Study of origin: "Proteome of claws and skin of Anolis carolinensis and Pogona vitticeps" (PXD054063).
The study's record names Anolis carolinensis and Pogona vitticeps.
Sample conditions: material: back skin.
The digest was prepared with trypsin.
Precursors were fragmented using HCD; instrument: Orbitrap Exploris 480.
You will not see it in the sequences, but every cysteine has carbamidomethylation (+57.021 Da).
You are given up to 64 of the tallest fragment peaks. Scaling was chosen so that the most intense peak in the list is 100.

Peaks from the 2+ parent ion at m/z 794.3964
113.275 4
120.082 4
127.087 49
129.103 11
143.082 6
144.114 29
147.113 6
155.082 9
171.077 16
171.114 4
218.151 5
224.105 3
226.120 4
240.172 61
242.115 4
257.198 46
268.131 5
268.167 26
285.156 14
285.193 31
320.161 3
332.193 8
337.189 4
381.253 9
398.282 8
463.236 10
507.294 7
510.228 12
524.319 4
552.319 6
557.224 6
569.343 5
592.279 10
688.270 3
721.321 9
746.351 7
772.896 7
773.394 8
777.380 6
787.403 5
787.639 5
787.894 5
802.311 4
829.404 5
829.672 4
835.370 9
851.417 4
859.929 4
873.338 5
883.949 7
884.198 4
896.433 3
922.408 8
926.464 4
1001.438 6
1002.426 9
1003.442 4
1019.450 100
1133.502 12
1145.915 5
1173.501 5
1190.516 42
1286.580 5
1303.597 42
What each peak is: [(129.103, "y1-H2O"), (144.114, "a1"), (147.113, "y1"), (171.114, "int. LG"), (218.151, "y2"), (257.198, "a2"), (268.167, "b2-NH3"), (285.156, "int. LGN"), (285.193, "b2"), (332.193, "y3"), (381.253, "b3-NH3"), (398.282, "b3"), (463.236, "y4"), (510.228, "y9^2+"), (552.319, "b5-NH3"), (557.224, "int. PSNEE"), (569.343, "b5"), (592.279, "y5"), (721.321, "y6"), (835.370, "y7"), (1001.438, "y9-H2O"), (1002.426, "y9-NH3"), (1019.450, "y9"), (1133.502, "y10"), (1190.516, "y11"), (1286.580, "y12-NH3"), (1303.597, "y12")]
Candidate peptides:
  K[Carbamyl]ILGNPSNEEMNAK (90%)
Mods: carbamylation on K1; Molecular formula: C65H110N20O24S; Calculated monoisotopic mass: 1586.7723 Da; Matched intensity: 62%; Precursor neutral mass: 1586.778 Da; Stretches of unproven order: K1-I2, P6-S7